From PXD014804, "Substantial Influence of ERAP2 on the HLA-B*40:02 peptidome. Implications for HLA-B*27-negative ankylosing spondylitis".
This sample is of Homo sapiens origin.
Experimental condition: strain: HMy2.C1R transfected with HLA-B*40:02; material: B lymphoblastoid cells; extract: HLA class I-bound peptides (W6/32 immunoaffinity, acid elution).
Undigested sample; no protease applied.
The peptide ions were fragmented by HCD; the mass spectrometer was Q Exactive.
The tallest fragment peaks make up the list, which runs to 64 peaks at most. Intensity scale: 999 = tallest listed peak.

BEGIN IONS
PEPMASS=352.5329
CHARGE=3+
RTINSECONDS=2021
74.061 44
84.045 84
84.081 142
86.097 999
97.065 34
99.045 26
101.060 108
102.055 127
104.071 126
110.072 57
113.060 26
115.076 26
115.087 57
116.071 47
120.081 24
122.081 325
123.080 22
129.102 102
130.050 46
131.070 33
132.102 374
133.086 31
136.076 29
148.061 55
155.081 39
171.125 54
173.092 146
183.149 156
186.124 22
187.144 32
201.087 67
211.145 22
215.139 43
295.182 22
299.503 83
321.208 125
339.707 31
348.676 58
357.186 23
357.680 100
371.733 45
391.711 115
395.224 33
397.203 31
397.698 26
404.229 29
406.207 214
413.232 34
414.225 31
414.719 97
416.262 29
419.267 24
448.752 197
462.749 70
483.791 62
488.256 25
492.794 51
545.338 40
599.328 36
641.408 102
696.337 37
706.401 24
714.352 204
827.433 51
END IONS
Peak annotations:
132.102 → y1
201.087 → b2
357.186 → b3
599.328 → b5
714.352 → b6
357.680 → b6^2
406.207 → b7^2
462.749 → b8^2
696.337 → b6-H2O
348.676 → b6-H2O^2
397.203 → b7-H2O^2
397.698 → b7-NH3^2
173.092 → a2
183.149 → PI-CO internal
211.145 → PI internal
84.045 → immonium E-H2O
84.081 → immonium K-NH3
86.097 → immonium L/I
102.055 → immonium E
Rank 1: AERNKDPIL
Assignment confidence: 99%
Formula: C45H78N14O15
Intensity explained: 52%
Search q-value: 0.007
Protein's organism: Homo sapiens
Precursor neutral mass: 1054.577 Da